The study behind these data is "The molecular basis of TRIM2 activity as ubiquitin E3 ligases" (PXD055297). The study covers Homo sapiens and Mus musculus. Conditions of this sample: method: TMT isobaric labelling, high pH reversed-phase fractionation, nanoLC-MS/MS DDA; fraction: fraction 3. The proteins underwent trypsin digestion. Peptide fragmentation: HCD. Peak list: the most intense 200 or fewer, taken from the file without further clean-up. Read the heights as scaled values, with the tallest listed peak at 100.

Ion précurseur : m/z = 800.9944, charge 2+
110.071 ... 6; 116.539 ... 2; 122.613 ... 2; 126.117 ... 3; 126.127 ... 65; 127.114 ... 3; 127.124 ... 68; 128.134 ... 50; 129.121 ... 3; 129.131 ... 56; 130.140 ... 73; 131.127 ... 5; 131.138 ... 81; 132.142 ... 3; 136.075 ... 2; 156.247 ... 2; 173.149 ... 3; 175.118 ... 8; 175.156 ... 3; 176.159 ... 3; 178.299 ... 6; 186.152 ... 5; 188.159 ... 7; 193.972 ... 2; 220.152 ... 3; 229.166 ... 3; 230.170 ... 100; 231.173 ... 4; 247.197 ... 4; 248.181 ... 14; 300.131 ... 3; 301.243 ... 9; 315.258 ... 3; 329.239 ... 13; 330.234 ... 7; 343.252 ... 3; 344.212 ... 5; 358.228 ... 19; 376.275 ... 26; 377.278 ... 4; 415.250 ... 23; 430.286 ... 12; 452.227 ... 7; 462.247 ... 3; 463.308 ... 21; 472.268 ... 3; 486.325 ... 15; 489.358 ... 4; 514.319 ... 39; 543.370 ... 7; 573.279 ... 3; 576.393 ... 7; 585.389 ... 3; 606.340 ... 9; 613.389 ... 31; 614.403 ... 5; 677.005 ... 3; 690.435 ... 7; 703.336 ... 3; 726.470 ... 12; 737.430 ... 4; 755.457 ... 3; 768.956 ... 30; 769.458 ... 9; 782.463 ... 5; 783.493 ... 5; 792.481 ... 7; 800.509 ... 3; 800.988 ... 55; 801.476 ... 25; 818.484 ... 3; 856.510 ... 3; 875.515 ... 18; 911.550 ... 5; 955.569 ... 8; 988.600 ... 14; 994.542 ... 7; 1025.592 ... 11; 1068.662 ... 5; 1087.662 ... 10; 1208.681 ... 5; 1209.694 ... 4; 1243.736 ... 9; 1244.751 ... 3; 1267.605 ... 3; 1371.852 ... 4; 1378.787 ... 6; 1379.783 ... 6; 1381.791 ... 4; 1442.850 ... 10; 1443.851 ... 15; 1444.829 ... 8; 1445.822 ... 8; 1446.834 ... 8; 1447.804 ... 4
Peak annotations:
126.117	tag reporter
126.127	tag reporter
127.124	tag reporter
128.134	tag reporter
129.131	tag reporter
130.140	tag reporter
131.138	tag reporter
132.142	tag reporter iso1
230.170	intact tag
231.173	intact tag iso1
300.131	GQN internal
330.234	a1
358.228	b1
376.275	y1
377.278	y1 iso1
415.250	b2
463.308	y2
486.325	a3
514.319	b3
576.393	y3
585.389	a4
613.389	b4
690.435	y4
726.470	b5
783.493	b6
792.481	precursor-NH3 2+
800.988	precursor 2+
875.515	y6
911.550	b7
988.600	y7
1025.592	b8
1087.662	y8
1208.681	b10-NH3
1209.694	b10-NH3 iso1
What it could be:
1) [TMT6plex]-QGVVLGQNLSK[TMT6plex] (almost certain)
Modifications: a TMT 6/10/11-plex tag on the N-terminus and a TMT 6/10/11-plex tag on K11; Calculated monoisotopic mass: 1599.9714 Da; Explained intensity: 70%; Cleavages seen: 10 of 10; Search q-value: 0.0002